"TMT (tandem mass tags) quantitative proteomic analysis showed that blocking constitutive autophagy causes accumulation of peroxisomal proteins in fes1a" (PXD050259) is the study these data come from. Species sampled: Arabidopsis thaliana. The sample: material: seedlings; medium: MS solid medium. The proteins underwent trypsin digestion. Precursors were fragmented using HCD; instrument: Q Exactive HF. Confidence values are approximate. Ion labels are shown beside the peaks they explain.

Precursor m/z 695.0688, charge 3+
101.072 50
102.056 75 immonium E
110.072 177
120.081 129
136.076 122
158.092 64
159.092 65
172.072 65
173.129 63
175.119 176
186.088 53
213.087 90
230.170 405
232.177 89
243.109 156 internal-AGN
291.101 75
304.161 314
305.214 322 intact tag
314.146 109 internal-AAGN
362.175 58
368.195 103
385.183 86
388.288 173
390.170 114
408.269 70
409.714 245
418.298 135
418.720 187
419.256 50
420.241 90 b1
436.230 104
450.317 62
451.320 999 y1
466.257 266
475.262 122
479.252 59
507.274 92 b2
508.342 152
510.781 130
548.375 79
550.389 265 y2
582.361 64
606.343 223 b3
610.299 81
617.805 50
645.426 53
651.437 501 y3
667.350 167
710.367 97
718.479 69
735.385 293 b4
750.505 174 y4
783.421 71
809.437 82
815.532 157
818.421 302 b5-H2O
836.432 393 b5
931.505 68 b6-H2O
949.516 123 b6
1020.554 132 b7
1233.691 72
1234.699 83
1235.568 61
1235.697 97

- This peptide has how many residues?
  A total of 15 residues.

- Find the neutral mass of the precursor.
  By the relation M = (m/z − 1.00728) × 3, M is 2082.185 Da.

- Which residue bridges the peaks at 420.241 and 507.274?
  Gap of 87.033 observed, consistent with residue mass 87.032 for serine (S).

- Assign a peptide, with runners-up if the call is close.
  (tmtpro)-DSVETLAAGNAVTVK(tmtpro)
How sure: almost certain, 99%

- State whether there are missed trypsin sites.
  None.

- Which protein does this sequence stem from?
  Uncharacterized protein (At5g24460, A0A654G3Z0), residues 272 to 286.

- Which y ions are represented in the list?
  y1, y2, y3 and y4.

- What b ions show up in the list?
  b1, b2, b3, b4, b5, b6 and b7.